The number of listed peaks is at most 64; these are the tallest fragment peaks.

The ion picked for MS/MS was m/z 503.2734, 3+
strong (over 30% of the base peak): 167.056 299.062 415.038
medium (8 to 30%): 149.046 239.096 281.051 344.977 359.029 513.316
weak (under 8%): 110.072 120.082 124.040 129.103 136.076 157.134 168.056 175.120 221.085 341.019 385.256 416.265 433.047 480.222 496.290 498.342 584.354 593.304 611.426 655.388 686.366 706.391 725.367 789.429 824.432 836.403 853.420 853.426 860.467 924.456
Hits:
1. NLHDLLM(ox)AAPAGLR 0.99
Molecular formula: C65H110N20O19S
Calculated mass: 1506.7977 Da
Error: +0.5 ppm
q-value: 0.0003
Precursor neutral mass: 1506.798 Da
Labelled peaks: y1 175.120 | y4 416.265 | y5 513.316 | y6 584.354 | y7 655.388 | b4 480.222 | b5 593.304 | b6 706.391 | b7 853.426 | b8 924.456 | y5-NH3 496.290 | b7-CH4SO 789.429 | b7-NH3 836.403 | b8-CH4SO 860.467 | imm. H 110.072

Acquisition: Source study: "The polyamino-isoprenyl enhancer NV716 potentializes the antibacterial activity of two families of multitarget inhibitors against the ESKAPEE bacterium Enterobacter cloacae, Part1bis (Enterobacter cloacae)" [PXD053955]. The sample comes from Enterobacter cloacae. Experimental condition: strain: ATCC 23355; material: cell lysate; extract: streptavidin enrichment of click-labelled proteins. Protease for the digest: trypsin. Tandem mass spectra were obtained on Q Exactive Plus. Note that fragments of known charge are reported as if singly charged.